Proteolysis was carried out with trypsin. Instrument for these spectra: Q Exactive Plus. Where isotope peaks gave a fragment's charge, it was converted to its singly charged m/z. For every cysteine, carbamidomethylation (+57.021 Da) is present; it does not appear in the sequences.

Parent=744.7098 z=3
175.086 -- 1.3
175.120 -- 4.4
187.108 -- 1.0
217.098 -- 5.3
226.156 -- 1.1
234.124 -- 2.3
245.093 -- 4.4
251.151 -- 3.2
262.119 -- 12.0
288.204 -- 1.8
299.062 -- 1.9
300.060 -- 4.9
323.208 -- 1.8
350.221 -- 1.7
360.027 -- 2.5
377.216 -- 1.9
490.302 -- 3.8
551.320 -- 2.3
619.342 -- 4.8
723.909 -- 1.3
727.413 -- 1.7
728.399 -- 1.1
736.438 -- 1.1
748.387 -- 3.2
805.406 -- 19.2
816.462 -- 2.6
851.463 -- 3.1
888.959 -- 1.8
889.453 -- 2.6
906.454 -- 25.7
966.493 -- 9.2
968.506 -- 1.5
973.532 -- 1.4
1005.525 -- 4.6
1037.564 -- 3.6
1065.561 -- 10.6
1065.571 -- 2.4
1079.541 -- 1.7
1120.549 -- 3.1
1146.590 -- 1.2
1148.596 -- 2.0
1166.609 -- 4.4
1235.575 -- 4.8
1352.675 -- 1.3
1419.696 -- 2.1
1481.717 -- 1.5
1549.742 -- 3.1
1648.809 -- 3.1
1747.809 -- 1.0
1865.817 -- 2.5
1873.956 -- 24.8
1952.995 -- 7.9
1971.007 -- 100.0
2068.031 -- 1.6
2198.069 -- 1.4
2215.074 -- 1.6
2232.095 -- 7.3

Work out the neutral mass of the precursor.
Subtract 1.00728 from the m/z and multiply the result by 3: 2231.108 Da.

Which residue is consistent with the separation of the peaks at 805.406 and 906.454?
With a residue mass of 101.048, threonine (T) matches the gap of 101.048.

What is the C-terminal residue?
That is arginine (R).

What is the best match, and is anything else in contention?
FNPPKVEGKDDVTGEELTTR
Match confidence: high, 99%

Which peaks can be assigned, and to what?
ion	m/z
y1+	175.120
internal PK	226.156
a2+	234.124
b2-NH3+	245.093
b2+	262.119
internal PPK	323.208
y3+	377.216
y4+	490.302
internal PPKVE	551.320
y5+	619.342
y6+	748.387
y7+	805.406
y16++	888.959
y16++ 13C	889.453
y8+	906.454
y9+	1005.525
y10+	1120.549
y11+	1235.575
y14+	1549.742
y15+	1648.809
y17+	1873.956
y18-H2O+	1952.995
y18+	1971.007
y19-NH3+	2068.031

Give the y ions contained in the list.
y1, y3, y4, y5, y6, y7, y8, y9, y10, y11, y14, y15, y16, y17 and y18.

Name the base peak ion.
What appears at m/z 1971.007 is y18+, namely the last 18 residues (PPKVEGKDDVTGEELTTR), charge 1+.